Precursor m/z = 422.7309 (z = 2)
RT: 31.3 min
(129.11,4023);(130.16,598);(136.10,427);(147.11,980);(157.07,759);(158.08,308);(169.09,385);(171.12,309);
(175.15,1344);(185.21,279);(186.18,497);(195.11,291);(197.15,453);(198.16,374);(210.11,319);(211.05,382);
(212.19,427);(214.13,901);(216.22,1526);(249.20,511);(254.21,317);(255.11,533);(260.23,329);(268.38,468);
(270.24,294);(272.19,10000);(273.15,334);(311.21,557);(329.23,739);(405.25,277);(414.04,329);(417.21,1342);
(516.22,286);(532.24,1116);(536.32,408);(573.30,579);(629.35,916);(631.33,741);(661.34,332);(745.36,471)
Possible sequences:
1. SKIEDPR (probable)
Mass error: +2.6 ppm
Order not fixed by the main ion series: S1-K2, E4-D5
Labelled peaks:
(129.11,4023) unknown;(130.16,598) unknown;(136.10,427) unknown;(147.11,980) unknown;(157.07,759) y1-H2O;(158.08,308) unknown;(169.09,385) unknown;(171.12,309) unknown;
(175.15,1344) y1;(185.21,279) unknown;(186.18,497) unknown;(195.11,291) unknown;(197.15,453) unknown;(198.16,374) unknown;(210.11,319) unknown;(211.05,382) unknown;
(212.19,427) unknown;(214.13,901) unknown;(216.22,1526) b2;(249.20,511) unknown;(254.21,317) y2-H2O;(255.11,533) y2-NH3;(260.23,329) unknown;(268.38,468) unknown;
(270.24,294) unknown;(272.19,10000) y2;(273.15,334) unknown;(311.21,557) b3-H2O;(329.23,739) b3;(405.25,277) unknown;(414.04,329) unknown;(417.21,1342) unknown;
(516.22,286) y4;(532.24,1116) unknown;(536.32,408) unknown;(573.30,579) b5;(629.35,916) y5;(631.33,741) unknown;(661.34,332) unknown;(745.36,471) unknown

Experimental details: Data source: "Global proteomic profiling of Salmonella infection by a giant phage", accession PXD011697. Taxon: Salmonella phage SPN3US. Sample conditions: material: cells; medium: M9CA medium with glucose. Protease used: trypsin. The data come from Orbitrap Fusion Lumos. Fragment tolerance: 0.5 m/z.